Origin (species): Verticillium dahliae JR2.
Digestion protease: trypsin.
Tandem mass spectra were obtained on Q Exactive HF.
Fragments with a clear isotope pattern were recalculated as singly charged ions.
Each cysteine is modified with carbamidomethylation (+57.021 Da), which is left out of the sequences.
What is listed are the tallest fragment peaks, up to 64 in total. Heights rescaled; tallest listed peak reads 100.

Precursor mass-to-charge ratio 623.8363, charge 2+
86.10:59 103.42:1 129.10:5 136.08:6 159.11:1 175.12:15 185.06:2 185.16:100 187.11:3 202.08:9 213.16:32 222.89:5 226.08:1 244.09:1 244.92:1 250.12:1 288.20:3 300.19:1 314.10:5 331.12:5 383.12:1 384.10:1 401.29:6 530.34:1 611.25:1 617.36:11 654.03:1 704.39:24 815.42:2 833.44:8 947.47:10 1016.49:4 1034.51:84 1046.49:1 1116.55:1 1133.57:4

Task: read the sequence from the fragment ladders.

Precursor m/z 623.8363 at 2+ works out to 1245.658 Da neutral mass.

From a start of water plus a proton (19.018), the y ions read from the C-terminal end:
y1 175.12: +156.10 = R
y2 288.20: +113.08 = L/I
y3 401.29: +113.09 = L/I
y5 617.36: +216.07 = possibly D + T, or E + S
y6 704.39: +87.03 = S
y7 833.44: +129.05 = E
y8 947.47: +114.03 = N
y9 1034.51: +87.04 = S
y10 1133.57: +99.06 = V
Last y ion to whole peptide (MH+): 113.10 = L/I

b ladder (N-terminus first), start = proton (1.007):
b2 213.16: +212.15 = possibly L/I + V
b3 300.19: +87.03 = S

Together the steps give LVSNES[gap 216.07]LLR, with each open stretch written as its mass. Read L as L or I.

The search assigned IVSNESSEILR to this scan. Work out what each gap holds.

- SE: calculated 216.075, observed 216.07
Peptide mass: 1245.656 Da (calculated).

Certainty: 0.99
Matched peaks: 86.10 -> immonium L/I, 159.11 -> internal VS-CO, 175.12 -> y1, 185.16 -> a2, 187.11 -> internal VS, 202.08 -> internal SN, 213.16 -> b2, 226.08 -> internal NE-H2O, 244.09 -> internal NE, 288.20 -> y2, 300.19 -> b3, 331.12 -> internal SNE, 401.29 -> y3, 617.36 -> y5, 704.39 -> y6, 815.42 -> y7-H2O, 833.44 -> y7, 947.47 -> y8, 1034.51 -> y9, 1116.55 -> y10-NH3, 1133.57 -> y10